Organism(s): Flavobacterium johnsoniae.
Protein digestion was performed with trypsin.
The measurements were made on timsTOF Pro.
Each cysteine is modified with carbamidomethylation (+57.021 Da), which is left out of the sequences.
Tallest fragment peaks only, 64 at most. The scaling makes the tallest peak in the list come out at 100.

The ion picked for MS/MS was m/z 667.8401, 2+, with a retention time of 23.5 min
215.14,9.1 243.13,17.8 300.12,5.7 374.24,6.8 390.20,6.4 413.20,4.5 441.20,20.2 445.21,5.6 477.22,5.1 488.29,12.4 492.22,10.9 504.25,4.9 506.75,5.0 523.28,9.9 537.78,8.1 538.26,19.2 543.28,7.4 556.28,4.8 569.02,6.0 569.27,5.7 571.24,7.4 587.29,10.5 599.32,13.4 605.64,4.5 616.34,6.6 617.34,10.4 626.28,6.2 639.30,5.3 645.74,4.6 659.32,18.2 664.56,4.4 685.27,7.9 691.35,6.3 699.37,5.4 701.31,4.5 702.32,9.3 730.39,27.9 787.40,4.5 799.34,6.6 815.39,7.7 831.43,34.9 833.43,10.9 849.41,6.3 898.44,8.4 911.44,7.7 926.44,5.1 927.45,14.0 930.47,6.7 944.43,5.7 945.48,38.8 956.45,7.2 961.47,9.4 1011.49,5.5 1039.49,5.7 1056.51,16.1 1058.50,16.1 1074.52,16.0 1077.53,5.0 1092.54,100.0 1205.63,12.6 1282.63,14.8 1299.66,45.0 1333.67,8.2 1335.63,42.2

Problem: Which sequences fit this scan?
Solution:
1) EIFNTNQNIKN 99%

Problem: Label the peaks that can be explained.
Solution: 215.14 [a2]; 243.13 [b2]; 374.24 [y3]; 390.20 [b3]; 488.29 [y4]; 504.25 [b4]; 537.78 [y9-H2O^2+]; 538.26 [y9-NH3^2+]; 587.29 [b5-H2O]; 599.32 [y5-NH3]; 616.34 [y5]; 659.32 [precursor-NH3^2+]; 730.39 [y6]; 831.43 [y7]; 945.48 [y8]; 1056.51 [b9-H2O]; 1074.52 [b9]; 1092.54 [y9]; 1205.63 [y10]

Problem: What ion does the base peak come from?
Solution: The ion observed at m/z 1092.54 is y9. It represents the last 9 residues (FNTNQNIKN), charge 1+.

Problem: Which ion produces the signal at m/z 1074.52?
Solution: The ion observed at m/z 1074.52 is b9. It represents the first 9 residues (EIFNTNQNI), charge 1+.

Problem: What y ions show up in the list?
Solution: y3, y4, y5, y6, y7, y8, y9 and y10.

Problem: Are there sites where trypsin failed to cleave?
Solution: 1 (after K10).